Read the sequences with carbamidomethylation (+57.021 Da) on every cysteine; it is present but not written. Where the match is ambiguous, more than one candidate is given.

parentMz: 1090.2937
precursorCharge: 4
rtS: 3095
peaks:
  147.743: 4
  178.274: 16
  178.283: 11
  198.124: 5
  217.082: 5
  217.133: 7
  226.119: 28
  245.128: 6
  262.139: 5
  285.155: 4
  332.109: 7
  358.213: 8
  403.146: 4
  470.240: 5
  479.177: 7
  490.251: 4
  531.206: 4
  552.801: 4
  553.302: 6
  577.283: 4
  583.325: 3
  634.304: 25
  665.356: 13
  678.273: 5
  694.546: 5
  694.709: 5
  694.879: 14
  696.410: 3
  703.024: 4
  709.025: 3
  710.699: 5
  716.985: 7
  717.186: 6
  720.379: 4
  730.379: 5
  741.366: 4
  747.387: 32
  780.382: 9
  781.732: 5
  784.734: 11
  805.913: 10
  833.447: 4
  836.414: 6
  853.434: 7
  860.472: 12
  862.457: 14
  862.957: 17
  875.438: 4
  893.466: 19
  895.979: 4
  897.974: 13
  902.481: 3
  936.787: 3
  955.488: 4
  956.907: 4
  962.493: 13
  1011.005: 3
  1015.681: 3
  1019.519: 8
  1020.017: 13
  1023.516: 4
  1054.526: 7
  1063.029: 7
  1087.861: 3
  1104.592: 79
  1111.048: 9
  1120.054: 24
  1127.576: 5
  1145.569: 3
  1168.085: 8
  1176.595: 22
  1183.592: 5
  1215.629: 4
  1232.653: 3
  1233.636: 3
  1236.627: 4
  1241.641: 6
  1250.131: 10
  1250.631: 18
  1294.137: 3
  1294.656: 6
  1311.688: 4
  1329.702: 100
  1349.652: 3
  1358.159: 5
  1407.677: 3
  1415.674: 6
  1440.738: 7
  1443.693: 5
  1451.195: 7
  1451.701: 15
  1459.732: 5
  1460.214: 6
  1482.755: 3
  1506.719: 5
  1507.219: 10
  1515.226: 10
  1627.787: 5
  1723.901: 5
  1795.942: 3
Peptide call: GINMNLHIPHIQNQIAENSNLFSEDAQPQPFILGSDLDK
Conf.: confident, 99%
Modified residues: none
Chemical formula: C191H297N53O62S
Calculated mass: 4357.1437 Da
Cleavages seen: 26 of 38
Organism: Homo sapiens
Measured neutral mass: 4357.146 Da
Peak identities: 198.124 is internal QP-CO, 217.082 is internal SE, 217.133 is internal PF-CO, 226.119 is internal QP, 245.128 is internal PF, 262.139 is y2, 285.155 is b3, 332.109 is internal SED, 358.213 is internal PFI, 403.146 is internal SEDA, 470.240 is internal PQPF, 479.177 is internal FSED, 490.251 is y4, 552.801 is y10++, 577.283 is y5, 583.325 is internal PQPFI, 634.304 is y6, 665.356 is y12++, 696.410 is internal PQPFIL, 709.025 is b19+++, 720.379 is y13-H2O++, 747.387 is y7, 780.382 is b7, 784.734 is b21+++, 805.913 is b14++, 860.472 is y8, 862.457 is b15++, 862.957 is b15++ isotope, 893.466 is b8, 897.974 is b16++, 962.493 is b17++, 1011.005 is b18-NH3++, 1019.519 is b18++, 1020.017 is b18++ isotope, 1054.526 is b19-NH3++, 1063.029 is b19++, 1104.592 is y10, 1111.048 is b20-H2O++, 1120.054 is b20++, 1127.576 is b10, 1168.085 is b21-NH3++, 1176.595 is b21++, 1215.629 is y11-NH3, 1232.653 is y11, 1250.131 is b22++, 1250.631 is b22++ isotope, 1311.688 is y12-H2O, 1329.702 is y12, 1349.652 is b24-NH3++, 1358.159 is b24++, 1415.674 is b25++, 1440.738 is y13-NH3, 1451.195 is b26++, 1451.701 is b26++ isotope, 1482.755 is b13, 1506.719 is b27-NH3++, 1507.219 is b27-NH3++ isotope, 1515.226 is b27++, 1627.787 is b29++, 1723.901 is b15

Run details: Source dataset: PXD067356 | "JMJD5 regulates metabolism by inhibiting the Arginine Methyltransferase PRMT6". Species listed for the study: Homo sapiens and Mus musculus. Conditions of this sample: genotype: JMJD5 wild type. The proteins had been digested by trypsin. Peptides were fragmented with HCD and the spectra were recorded on Orbitrap Fusion Lumos.